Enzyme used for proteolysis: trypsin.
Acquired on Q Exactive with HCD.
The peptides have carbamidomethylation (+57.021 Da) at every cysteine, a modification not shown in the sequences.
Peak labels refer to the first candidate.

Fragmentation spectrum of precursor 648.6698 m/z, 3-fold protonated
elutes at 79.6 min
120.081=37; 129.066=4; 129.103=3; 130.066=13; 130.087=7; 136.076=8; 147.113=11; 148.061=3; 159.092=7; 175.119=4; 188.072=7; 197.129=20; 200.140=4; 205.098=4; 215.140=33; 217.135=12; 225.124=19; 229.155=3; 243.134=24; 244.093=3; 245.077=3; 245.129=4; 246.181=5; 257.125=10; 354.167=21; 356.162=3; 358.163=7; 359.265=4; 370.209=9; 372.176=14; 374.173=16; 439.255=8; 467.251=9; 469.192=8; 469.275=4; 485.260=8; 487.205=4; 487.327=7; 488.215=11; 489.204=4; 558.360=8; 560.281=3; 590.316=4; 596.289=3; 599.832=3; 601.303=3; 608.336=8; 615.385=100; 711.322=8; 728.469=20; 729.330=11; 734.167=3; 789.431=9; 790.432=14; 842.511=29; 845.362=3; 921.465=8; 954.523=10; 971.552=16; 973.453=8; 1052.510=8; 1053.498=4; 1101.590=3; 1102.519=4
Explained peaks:
120.081 immonium F
129.066 int. GA
129.103 y1-H2O
130.087 y1-NH3
147.113 y1
215.140 a2
217.135 int. PF-CO
225.124 b2-H2O
229.155 y2-NH3
243.134 b2
244.093 int. EN
245.077 int. ED
245.129 int. PF
246.181 y2
257.125 int. GAQ
354.167 b3-H2O
356.162 int. PFE-H2O
358.163 int. LED
359.265 y3
370.209 int. LGAQ
372.176 b3
374.173 int. PFE
467.251 b4-H2O
485.260 b4
487.205 int. ELED
487.327 y4
488.215 int. PFEN
558.360 y5
596.289 b5-H2O
599.832 y11-NH3²⁺
601.303 int. PFENL
608.336 y11²⁺
615.385 y6
711.322 b6-H2O
728.469 y7
729.330 b6
842.511 y8
954.523 y9-NH3
971.552 y9
973.453 b8
1101.590 y10-NH3
Peptide matches:
1. EIELEDPFENLGAQLVK (secure)
PTMs: none; Calculated monoisotopic mass: 1942.9888 Da; Precursor error: -0.6 ppm; Explained intensity: 77%; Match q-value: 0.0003; Measured neutral mass: 1942.988 Da